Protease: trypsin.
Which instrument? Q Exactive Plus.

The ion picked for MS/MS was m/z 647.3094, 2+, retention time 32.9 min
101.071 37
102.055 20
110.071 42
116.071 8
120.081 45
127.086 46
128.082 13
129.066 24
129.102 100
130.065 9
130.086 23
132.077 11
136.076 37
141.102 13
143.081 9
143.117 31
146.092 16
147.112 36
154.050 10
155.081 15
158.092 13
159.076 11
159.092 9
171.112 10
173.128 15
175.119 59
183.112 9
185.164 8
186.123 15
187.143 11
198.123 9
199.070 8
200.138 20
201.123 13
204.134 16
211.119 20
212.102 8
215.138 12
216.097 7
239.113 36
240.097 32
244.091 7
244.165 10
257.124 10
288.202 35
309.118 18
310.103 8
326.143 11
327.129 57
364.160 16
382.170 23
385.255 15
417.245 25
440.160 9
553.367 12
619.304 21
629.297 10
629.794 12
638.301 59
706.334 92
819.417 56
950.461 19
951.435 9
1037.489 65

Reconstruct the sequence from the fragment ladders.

Precursor (2+) at m/z 647.3094: neutral mass 1292.604 Da.

y series, C-terminal end first, starting from the mass of water plus a proton (19.018):
y1 175.119: +156.101 = R
y2 288.202: +113.083 = L/I
y3 417.245: +129.043 = E
y5 619.304: +202.059 = a gap consistent with A + M, or D + S
y6 706.334: +87.030 = S
y7 819.417: +113.083 = L/I
y8 950.461: +131.044 = M
y9 1037.489: +87.028 = S
Subtracting the last y ion from MH+: 256.12 = tentatively Q + Q

The steps fix [256.12 Da]SMLS[202.059 Da]ELR, where a mass stands for residues that they leave open. Any L could be I.

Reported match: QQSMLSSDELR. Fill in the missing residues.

QQ weighs 256.117, for the gap of 256.12.
SD weighs 202.059, for the gap of 202.059.
Total: 1292.603 Da calculated, 1292.604 Da from the precursor.

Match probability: 99%
Assignments:
175.119  y1
288.202  y2
417.245  y3
619.304  y5
706.334  y6
819.417  y7
950.461  y8
1037.489  y9
257.124  b2
158.092  y1-NH3
239.113  b2-H2O
240.097  b2-NH3
326.143  b3-H2O
327.129  b3-NH3
101.071  a1
638.301  prec-H2O++
173.128  internal LS-CO
183.112  internal LS-H2O
201.123  internal LS
216.097  internal QS
102.055  immonium E